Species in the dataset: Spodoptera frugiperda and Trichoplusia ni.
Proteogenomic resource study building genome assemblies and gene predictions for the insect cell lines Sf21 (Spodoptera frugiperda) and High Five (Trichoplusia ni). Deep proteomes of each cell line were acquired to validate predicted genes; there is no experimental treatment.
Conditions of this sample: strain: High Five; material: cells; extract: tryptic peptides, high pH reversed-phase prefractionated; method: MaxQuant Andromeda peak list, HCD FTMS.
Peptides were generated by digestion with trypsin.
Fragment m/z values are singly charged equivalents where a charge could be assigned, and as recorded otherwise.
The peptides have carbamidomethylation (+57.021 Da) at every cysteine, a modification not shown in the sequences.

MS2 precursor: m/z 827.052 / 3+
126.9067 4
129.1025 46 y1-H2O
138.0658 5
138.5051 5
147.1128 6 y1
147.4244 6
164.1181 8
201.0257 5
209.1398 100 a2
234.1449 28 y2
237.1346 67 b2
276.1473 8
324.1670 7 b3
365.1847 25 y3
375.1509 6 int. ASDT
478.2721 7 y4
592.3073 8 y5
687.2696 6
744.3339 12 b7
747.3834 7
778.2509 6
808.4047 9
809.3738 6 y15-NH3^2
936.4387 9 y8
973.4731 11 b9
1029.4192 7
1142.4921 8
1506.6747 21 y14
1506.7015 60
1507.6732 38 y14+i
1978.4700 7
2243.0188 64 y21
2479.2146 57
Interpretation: HVSFASDTKPGTEGEQSENLMSK
Estimated confidence: 90%
PTMs: none
Formula: C103H163N29O40S
Monoisotopic mass: 2478.1333 Da
Share of listed intensity explained: 69%
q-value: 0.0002
From protein: Protein lava lamp-like (LOC113508037, A0A7E5X0V2)
Position in protein: 2686-2708
Taxon: Trichoplusia ni
Residues whose order the peaks leave open: H1-V2, F4-D7, T8-K9, P10-E15, Q16-E18